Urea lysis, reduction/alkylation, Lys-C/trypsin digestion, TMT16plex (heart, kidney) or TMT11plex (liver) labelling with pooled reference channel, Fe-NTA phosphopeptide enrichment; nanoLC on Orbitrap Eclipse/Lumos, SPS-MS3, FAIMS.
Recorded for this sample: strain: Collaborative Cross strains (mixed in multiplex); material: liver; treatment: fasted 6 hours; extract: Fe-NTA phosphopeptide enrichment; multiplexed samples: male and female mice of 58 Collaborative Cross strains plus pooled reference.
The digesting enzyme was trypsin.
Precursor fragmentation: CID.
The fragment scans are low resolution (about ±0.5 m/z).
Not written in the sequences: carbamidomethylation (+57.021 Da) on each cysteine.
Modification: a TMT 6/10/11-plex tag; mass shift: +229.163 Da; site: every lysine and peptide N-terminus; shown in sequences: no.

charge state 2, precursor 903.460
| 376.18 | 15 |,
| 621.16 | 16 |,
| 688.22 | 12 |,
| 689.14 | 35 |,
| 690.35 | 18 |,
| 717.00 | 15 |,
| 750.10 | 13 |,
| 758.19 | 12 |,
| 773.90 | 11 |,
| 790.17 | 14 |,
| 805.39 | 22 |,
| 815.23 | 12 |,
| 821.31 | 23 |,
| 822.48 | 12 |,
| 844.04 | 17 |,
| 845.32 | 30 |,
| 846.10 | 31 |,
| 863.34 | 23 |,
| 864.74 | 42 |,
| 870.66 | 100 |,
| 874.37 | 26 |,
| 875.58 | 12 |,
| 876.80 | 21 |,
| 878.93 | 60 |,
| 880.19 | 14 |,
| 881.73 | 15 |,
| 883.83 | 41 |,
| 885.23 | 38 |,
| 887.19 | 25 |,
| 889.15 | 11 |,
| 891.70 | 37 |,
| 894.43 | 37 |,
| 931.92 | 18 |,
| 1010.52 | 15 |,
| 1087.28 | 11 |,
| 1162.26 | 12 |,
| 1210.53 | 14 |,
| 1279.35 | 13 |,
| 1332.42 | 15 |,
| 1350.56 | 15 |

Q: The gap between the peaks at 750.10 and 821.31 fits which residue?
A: Gap of 71.21 observed, consistent with residue mass 71.04 for alanine (A).

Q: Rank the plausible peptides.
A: QAS[+79.9663]FLEAESSAK (99%)

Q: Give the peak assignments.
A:
m/z 376.18: y1
m/z 621.16: y4
m/z 689.14: y10^2+
m/z 750.10: y5
m/z 758.19: b5-H3PO4
m/z 821.31: y6
m/z 822.48: y6 13C
m/z 887.19: b6-H3PO4
m/z 894.43: parent-H2O^2+
m/z 1087.28: b8-H3PO4
m/z 1210.53: y9
m/z 1332.42: b11-H3PO4
m/z 1350.56: y11-H3PO4

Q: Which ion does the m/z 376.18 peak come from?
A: For m/z 376.18, the assignment is y1: the last residue (K), charge 1+.

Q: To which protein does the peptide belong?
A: Ras and Rab interactor 2 (Rin2, Q9D684), residues 364 to 375.

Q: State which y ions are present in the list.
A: y1, y4, y5, y6, y9 and y10.